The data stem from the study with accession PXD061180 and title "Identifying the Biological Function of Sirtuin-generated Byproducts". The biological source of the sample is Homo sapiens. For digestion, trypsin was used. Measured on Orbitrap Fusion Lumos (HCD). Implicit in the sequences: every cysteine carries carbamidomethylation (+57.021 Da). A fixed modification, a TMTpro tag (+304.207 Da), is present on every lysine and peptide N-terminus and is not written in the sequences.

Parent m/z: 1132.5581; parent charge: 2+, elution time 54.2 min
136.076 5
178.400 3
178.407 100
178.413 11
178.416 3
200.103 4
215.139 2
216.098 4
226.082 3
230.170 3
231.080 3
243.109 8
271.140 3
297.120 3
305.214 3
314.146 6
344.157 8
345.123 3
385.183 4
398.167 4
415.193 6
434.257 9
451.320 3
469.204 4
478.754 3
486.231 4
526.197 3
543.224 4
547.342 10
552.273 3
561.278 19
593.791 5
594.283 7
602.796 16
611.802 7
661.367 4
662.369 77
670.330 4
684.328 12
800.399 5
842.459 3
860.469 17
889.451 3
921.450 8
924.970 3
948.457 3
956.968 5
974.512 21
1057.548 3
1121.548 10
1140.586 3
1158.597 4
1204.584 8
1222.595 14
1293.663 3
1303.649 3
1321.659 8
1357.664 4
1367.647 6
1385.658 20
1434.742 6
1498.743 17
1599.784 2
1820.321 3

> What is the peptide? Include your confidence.
1) ELDPTNM[Oxidation]TYITNQAAVY [confident]

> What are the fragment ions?
434.257	b1
547.342	b2
662.369	b3
860.469	b5
974.512	b6
1121.548	b7
1222.595	b8
1385.658	b9
1498.743	b10
1599.784	b11
842.459	b5-H2O
1057.548	b7-CH4SO
1158.597	b8-CH4SO
1204.584	b8-H2O
1321.659	b9-CH4SO
1367.647	b9-H2O
1434.742	b10-CH4SO
1357.664	a9
271.140	internal-QAA
314.146	internal-NQA
344.157	internal-TNQ
385.183	internal-NQAA
415.193	internal-TNQA
526.197	internal-NM[Oxidation]TY
136.076	immonium Y
305.214	cleaved tag

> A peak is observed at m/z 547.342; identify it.
What appears at m/z 547.342 is b2, namely the first 2 residues (EL), charge 1+.